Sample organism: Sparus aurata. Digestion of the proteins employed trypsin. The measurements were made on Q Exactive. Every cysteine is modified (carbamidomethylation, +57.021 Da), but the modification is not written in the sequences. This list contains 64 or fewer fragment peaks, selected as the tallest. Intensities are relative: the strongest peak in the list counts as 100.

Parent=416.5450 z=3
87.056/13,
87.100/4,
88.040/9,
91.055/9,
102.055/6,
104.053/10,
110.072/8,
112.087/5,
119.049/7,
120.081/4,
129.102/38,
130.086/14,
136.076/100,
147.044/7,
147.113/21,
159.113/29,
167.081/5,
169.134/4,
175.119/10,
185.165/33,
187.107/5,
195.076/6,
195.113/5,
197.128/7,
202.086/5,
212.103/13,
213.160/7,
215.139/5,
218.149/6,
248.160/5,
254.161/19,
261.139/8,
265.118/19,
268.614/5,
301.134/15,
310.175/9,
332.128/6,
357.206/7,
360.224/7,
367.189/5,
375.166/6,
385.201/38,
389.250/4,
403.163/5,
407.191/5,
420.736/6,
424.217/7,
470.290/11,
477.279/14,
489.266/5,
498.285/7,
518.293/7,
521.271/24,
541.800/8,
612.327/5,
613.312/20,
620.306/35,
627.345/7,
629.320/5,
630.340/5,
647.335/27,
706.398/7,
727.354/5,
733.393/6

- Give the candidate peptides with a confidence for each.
  RPMIDNPNYK
Posterior probability: 99%

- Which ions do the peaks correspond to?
  147.113 [y1+]; 310.175 [y2+]; 424.217 [y3+]; 521.271 [y4+]; 261.139 [y4++]; 254.161 [b2+]; 385.201 [b3+]; 498.285 [b4+]; 613.312 [b5+]; 727.354 [b6+]; 129.102 [y1-H2O+]; 130.086 [y1-NH3+]; 407.191 [y3-NH3+]; 367.189 [b3-H2O+]; 357.206 [a3+]; 470.290 [a4+]; 375.166 [int PNY]; 87.056 [immonium N]; 88.040 [immonium D]; 104.053 [immonium M]; 112.087 [immonium R-NH3]; 136.076 [immonium Y]
Probably co-isolated: VIMEAAAK, charge 2, m/z 416.73; its peaks: 213.160 [b2+]; 218.149 [y2+]; 360.224 [y4+]; 489.266 [y5+]; 620.306 [y6+]; 733.393 [y7+]